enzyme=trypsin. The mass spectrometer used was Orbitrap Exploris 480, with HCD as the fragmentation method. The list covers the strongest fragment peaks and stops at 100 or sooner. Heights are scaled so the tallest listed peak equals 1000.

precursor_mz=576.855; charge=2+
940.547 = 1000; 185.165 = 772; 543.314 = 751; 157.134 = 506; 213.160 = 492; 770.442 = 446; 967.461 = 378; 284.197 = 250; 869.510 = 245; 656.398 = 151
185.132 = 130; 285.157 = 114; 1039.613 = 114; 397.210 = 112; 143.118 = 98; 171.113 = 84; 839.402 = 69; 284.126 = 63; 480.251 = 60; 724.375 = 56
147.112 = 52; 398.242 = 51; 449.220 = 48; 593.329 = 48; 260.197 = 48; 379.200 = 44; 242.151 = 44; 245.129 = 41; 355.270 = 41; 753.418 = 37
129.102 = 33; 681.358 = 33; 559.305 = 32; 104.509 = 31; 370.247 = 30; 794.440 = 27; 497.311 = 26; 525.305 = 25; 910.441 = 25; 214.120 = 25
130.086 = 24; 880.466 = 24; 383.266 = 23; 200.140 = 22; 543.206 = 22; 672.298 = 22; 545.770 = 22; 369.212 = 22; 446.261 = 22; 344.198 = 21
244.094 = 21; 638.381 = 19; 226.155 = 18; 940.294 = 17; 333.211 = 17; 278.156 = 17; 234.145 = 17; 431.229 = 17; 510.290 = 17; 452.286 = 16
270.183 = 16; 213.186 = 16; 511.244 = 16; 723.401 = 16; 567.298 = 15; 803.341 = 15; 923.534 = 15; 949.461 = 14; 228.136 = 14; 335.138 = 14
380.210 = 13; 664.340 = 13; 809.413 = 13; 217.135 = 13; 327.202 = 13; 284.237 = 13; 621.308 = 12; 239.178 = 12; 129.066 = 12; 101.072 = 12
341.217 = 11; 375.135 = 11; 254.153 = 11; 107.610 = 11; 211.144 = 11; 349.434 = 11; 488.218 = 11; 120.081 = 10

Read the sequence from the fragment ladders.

Precursor at m/z 576.855 and 2+, hence neutral mass 1151.695 Da.

We read the y series from the C-terminus, starting from water plus a proton (19.018):
y1 147.112: +128.094 = K
y2 260.197: +113.085 = L/I
y 446.261: +186.064 = a gap, perhaps W, or A + D, or E + G
y 543.314: +97.053 = P
y 656.398: +113.084 = L/I
y 770.442: +114.044 = N
y 869.510: +99.068 = V
y 940.547: +71.037 = A
y 1039.613: +99.066 = V
Mass difference, last y ion to MH+: 113.09 = L/I

Series: b; read from: N-terminus; start: a proton (1.007):
b2 213.160: +212.153 = a gap, perhaps L/I + V
b3 284.197: +71.037 = A
b4 383.266: +99.069 = V
b5 497.311: +114.045 = N

Sequence with mass gaps: LVAVNLP[gap 186.064]LK. Mass does not tell L from I, so L stands for either.

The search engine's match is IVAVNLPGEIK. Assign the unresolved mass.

186.064 = GE (calculated 186.064)
Its calculated mass is 1151.691 Da, and the precursor gives 1151.695.

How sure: very strong
Peak assignments:
147.11: y1
260.20: y2
446.26: y4
543.31: y5
656.40: y6
770.44: y7
869.51: y8
940.55: y9
1039.61: y10
213.16: b2
284.20: b3
383.27: b4
497.31: b5
129.10: y1-H2O
130.09: y1-NH3
525.31: y5-H2O
638.38: y6-H2O
753.42: y7-NH3
185.17: a2
355.27: a4
143.12: int VA-CO
171.11: int VA
200.14: int NL-CO
211.14: int LP
214.12: int VN
228.14: int NL
270.18: int VAV
284.13: int PGE
285.16: int AVN
327.20: int VNL
397.21: int LPGE
398.24: int AVNL
Further peaks fit a co-eluting peptide: AIGADMLTTMK, charge 2, m/z 576.30; its peaks: b3 242.15, y2 278.16, y3 379.20, y4 480.25, y5 593.33, y6 724.38, y7 839.40, y8 910.44, y9 967.46